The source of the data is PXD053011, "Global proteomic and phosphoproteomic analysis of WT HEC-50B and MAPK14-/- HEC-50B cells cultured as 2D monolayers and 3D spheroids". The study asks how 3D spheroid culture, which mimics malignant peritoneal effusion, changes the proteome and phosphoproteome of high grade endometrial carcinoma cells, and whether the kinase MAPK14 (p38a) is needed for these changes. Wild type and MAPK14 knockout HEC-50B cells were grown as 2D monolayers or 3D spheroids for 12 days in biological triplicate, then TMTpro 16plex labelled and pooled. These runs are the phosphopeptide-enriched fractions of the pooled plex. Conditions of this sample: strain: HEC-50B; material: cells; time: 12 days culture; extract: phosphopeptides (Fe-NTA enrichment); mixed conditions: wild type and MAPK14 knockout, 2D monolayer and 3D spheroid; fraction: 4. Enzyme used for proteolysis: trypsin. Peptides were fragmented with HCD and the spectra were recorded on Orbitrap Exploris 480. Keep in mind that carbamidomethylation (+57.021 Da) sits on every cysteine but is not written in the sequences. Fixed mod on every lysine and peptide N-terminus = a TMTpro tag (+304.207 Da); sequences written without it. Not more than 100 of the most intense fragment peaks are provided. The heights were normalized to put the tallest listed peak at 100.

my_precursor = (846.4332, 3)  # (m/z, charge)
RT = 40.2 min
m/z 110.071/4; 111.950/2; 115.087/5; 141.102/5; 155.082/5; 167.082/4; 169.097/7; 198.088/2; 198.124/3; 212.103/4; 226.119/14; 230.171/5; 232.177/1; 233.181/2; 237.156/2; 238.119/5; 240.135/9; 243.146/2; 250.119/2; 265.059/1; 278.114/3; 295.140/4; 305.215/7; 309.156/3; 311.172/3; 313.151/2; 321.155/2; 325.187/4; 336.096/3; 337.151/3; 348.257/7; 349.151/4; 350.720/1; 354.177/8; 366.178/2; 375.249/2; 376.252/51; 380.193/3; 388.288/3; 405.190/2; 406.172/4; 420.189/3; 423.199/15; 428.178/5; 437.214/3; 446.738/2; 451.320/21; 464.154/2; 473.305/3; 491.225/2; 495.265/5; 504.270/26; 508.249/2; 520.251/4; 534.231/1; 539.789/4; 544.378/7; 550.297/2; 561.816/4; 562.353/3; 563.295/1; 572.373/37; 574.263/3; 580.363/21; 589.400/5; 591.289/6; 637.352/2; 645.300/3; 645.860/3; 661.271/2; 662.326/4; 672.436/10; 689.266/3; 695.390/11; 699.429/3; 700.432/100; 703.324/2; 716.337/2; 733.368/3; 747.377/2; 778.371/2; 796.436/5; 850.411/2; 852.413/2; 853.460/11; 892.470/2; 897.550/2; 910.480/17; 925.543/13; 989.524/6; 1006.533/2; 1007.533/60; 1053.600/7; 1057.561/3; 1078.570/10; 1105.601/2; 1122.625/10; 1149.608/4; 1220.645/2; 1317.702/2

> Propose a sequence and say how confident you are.
APVQPQQS[Phospho]PAAAPGGTDEK (almost certain, 99%)

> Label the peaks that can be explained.
y1+ = 451.320; y2+ = 580.363; y3+ = 695.390; y4+ = 796.436; y5+ = 853.460; y6+ = 910.480; y7+ = 1007.533; y7++ = 504.270; y8+ = 1078.570; y8++ = 539.789; y9+ = 1149.608; y10+ = 1220.645; y11+ = 1317.702; b1+ = 376.252; b2+ = 473.305; b3+ = 572.373; b4+ = 700.432; b6+ = 925.543; b7+ = 1053.600; y2-H2O+ = 562.353; y6-H2O+ = 892.470; y6-H2O++ = 446.738; y7-H2O+ = 989.524; y7-H2O++ = 495.265; b8-H3PO4+ = 1122.625; a1+ = 348.257; a3+ = 544.378; a4+ = 672.436; a6+ = 897.550; int PA-CO = 141.102; int PG = 155.082; int PA = 169.097; int QP-CO = 198.124; int PGG = 212.103; int QP = 226.119; int PAA = 240.135; int S[Phospho]P = 265.059; int PAAA = 311.172; int PGGT = 313.151; int PVQ = 325.187; int S[Phospho]PA = 336.096; int QPQ = 354.177; int PGGTD = 428.178; int QS[Phospho]PA = 464.154; int PVQPQ = 550.297; int PQQS[Phospho]PA = 689.266; intact tag = 305.215

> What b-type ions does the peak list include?
b1, b2, b3, b4, b6 and b7.

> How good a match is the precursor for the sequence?
Theoretical m/z 846.4346; mass error -1.7 ppm.